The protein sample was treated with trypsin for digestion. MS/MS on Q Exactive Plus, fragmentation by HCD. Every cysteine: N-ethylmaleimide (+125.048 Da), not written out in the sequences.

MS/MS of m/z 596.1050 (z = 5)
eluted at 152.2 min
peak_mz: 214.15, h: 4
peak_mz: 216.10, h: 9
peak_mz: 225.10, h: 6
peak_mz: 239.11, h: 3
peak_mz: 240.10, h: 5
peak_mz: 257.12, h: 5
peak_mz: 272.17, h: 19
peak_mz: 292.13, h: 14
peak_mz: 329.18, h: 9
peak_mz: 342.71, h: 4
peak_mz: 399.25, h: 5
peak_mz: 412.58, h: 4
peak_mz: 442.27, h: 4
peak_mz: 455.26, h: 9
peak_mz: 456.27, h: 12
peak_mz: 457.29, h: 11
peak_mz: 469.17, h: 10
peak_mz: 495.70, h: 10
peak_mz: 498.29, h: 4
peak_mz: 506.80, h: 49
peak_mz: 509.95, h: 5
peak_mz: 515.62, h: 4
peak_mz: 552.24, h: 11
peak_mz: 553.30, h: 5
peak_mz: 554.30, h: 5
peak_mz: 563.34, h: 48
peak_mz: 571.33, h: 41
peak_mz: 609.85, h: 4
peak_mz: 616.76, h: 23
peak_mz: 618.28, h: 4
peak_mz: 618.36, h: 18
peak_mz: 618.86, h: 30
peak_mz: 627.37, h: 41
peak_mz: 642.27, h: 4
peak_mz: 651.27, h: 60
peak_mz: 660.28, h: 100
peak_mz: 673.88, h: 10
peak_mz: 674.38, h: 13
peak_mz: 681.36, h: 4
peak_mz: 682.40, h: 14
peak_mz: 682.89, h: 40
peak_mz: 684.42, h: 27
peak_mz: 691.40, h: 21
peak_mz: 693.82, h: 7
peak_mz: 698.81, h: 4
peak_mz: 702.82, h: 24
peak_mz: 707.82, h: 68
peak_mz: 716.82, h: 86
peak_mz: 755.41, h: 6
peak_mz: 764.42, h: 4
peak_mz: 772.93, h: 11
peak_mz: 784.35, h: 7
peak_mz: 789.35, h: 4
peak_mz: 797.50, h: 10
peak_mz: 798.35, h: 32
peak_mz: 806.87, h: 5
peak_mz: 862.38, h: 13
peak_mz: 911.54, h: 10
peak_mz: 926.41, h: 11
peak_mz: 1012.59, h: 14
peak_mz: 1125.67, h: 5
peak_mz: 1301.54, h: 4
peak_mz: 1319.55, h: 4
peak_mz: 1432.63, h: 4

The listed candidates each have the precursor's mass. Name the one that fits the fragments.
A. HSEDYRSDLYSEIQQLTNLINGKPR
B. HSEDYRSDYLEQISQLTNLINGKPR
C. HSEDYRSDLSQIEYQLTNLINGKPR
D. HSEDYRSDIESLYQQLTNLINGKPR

Option D: HSEDYRSDIESLYQQLTNLINGKPR. Matching the b and y ions to the spectrum gives 22 for A, 19 for B, 20 for C and 29 for D.

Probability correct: 99%
Interpreted peaks: 216.10 -> internal-TN, 225.10 -> b2, 257.12 -> internal-QQ, 272.17 -> y2, 292.13 -> internal-YQ, 329.18 -> internal-LTN, 342.71 -> y6++, 399.25 -> y7++, 442.27 -> internal-LTNL, 455.26 -> internal-NLIN, 456.27 -> y8++, 457.29 -> y4, 469.17 -> b4, 495.70 -> b8++, 498.29 -> y9-NH3++, 506.80 -> y9++, 515.62 -> y13+++, 552.24 -> b9++, 554.30 -> y5-NH3, 563.34 -> y10++, 571.33 -> y5, 616.76 -> b10++, 618.36 -> y11-H2O++, 618.86 -> y11-NH3++, 627.37 -> y11++, 651.27 -> b11-H2O++, 660.28 -> b11++, 682.40 -> y12-H2O++, 682.89 -> y12-NH3++, 684.42 -> y6, 691.40 -> y12++, 707.82 -> b12-H2O++, 716.82 -> b12++, 764.42 -> y13-NH3++, 772.93 -> y13++, 789.35 -> b13-H2O++, 797.50 -> y7, 798.35 -> b13++, 862.38 -> b14++, 911.54 -> y8, 926.41 -> b15++, 1012.59 -> y9, 1125.67 -> y10, 1301.54 -> b11-H2O, 1319.55 -> b11, 1432.63 -> b12